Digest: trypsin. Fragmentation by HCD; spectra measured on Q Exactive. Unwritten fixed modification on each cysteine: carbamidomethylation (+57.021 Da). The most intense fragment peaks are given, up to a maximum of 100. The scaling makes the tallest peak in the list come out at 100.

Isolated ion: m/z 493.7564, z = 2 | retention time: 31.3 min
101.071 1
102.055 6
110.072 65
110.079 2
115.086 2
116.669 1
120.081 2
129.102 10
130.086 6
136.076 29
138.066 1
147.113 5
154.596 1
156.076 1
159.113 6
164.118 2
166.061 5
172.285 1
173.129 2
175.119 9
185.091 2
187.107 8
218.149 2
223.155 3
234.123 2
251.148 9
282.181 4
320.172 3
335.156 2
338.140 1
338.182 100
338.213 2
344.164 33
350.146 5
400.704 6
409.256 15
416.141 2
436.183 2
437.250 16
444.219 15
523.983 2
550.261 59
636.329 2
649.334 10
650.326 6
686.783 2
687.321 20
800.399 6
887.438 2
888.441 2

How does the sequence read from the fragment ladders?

Charge 2+ and m/z 493.7564 put the neutral mass of the precursor at 985.498 Da.

Reading the y ions from the C-terminus, with water plus a proton (19.018) as the start:
y1 175.119: +156.101 = R
y2 338.182: +163.063 = Y
y4 550.261: +212.079 = perhaps D + P (order unknown)
y5 687.321: +137.060 = H
y6 800.399: +113.078 = L/I
y7 887.438: +87.039 = S
What remains between the final y ion and the whole peptide (MH+)? 99.07 = V

b ladder, starting at 1.007 for a proton, read from the N-terminus:
b2 187.107: +186.100 = perhaps S + V (order unknown)
b4 437.250: +250.143 = perhaps H + L/I (order unknown)
b6 649.334: +212.084 = perhaps D + P (order unknown)
Remaining mass between the last b ion and MH+ - H2O: 319.16 = perhaps R + Y (order unknown)

Reading, N- to C-terminus: VSLH{212.084}YR (unresolved stretches are given as masses). Leu and Ile weigh the same, so both are written L.

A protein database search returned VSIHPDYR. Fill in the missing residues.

212.084 = PD (calculated 212.080)
The peptide's calculated mass is 985.498 Da.

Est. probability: 0.99
Fragment ions:
  110.072 imm. H
  136.076 imm. Y
  159.113 a2+
  175.119 y1+
  187.107 b2+
  223.155 internal IH-CO
  251.148 internal IH
  282.181 b3-H2O+
  320.172 y2-H2O+
  335.156 y5-H2O++
  338.182 y2+
  344.164 y5++
  350.146 internal HPD
  400.704 y6++
  409.256 a4+
  436.183 y3-NH3+
  437.250 b4+
  444.219 y7++
  550.261 y4+
  649.334 b6+
  687.321 y5+
  800.399 y6+
  887.438 y7+